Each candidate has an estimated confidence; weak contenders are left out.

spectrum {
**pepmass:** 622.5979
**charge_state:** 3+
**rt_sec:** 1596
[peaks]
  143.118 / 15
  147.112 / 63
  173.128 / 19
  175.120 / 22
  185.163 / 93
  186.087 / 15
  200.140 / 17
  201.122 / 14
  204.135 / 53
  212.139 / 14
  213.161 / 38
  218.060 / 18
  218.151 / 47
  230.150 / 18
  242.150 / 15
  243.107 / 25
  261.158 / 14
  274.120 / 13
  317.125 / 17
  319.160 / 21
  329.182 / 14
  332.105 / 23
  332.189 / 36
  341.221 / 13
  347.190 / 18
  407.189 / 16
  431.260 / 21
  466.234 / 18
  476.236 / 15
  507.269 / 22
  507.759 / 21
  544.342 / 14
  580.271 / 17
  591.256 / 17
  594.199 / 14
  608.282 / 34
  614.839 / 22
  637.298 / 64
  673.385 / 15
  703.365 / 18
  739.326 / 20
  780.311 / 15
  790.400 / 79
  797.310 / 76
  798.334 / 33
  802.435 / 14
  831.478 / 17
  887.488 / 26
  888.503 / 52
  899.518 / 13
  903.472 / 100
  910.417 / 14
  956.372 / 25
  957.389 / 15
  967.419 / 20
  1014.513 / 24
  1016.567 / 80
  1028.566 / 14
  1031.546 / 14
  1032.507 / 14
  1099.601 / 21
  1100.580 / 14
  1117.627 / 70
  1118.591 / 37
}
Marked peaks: {"y1+": 147.112, "y2+": 204.135, "internal MGQ": 317.125, "y3+": 319.160, "y4+": 466.234, "y5+": 580.271, "b5-NH3+": 591.256, "b5+": 608.282, "y6+": 637.298, "b6+": 739.326, "y7-NH3+": 780.311, "y7+": 797.310, "y8+": 910.417, "b8+": 956.372, "y9+": 967.419}
Sequence: KYMGQMC(cam)GLC(cam)GNFDGK
Confidence: 99%
Not ruled out: none in contention
Mods: carbamidomethylation on C7 and carbamidomethylation on C10; Formula: C77H120N22O24S4; Monoisotopic mass: 1864.7729 Da; Intensity explained: 27%; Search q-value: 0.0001; Species: Homo sapiens; Neutral mass: 1864.772 Da; Order not fixed by the main ion series: K1-Q5

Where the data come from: Organism: Homo sapiens. Sample details: material: seminal plasma; clinical group: healthy normozoospermic fertile. Proteolysis: trypsin. Mass spectrometer used: Q Exactive HF.